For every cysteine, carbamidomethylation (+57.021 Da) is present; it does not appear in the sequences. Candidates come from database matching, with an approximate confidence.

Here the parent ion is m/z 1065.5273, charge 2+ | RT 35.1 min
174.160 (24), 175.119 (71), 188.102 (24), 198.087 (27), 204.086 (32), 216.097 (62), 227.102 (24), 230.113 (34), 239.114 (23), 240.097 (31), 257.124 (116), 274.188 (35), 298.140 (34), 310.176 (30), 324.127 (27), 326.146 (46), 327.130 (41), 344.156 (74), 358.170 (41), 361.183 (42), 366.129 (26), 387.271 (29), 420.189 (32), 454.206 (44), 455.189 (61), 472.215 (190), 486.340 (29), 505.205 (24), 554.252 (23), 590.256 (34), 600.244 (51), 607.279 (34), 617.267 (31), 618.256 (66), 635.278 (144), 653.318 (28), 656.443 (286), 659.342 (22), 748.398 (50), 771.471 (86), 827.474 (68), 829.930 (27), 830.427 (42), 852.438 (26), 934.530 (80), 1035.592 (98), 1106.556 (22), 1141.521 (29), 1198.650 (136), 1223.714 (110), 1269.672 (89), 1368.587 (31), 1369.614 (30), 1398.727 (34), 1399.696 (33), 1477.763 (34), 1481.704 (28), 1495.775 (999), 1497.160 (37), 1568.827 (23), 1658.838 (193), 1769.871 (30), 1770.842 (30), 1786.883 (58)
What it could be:
- NTQQYPEAYTYN[Deamidated]GIVIVR 99%
Elemental formula: C96H144N24O31
Backbone bonds with an ion: 15 of 17
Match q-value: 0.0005
Precursor neutral mass: 2129.040 Da
Fragment annotation: {"y1": 175.119, "y2": 274.188, "y3": 387.271, "y4": 486.340, "y6": 656.443, "y7": 771.471, "y8": 934.530, "y9": 1035.592, "y10": 1198.650, "y11": 1269.672, "y12": 1398.727, "y13": 1495.775, "y13 2+": 748.398, "y14": 1658.838, "y14 2+": 829.930, "y15": 1786.883, "b2": 216.097, "b3": 344.156, "b4": 472.215, "b5": 635.278, "y13-H2O": 1477.763, "y15-NH3": 1769.871, "b2-H2O": 198.087, "b3-H2O": 326.146, "b3-NH3": 327.130, "b4-H2O": 454.206, "b4-NH3": 455.189, "b5-H2O": 617.267, "b5-NH3": 618.256, "a2": 188.102, "a5": 607.279, "int(PE)": 227.102, "int(TQ)": 230.113, "int(QQ)": 257.124, "int(PEA)": 298.140, "int(TQQ)": 358.170, "int(QQY)": 420.189, "y14 2+ isotope": 830.427}

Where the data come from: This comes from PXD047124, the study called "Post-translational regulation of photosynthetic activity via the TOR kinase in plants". Species sampled: Nicotiana benthamiana. Sample details: material: leaf; treatment: biotin labelling; time: 2 h; extract: streptavidin enrichment of biotinylated proteins. Protease: trypsin. Instrument used: Q Exactive. Fragmentation used: HCD.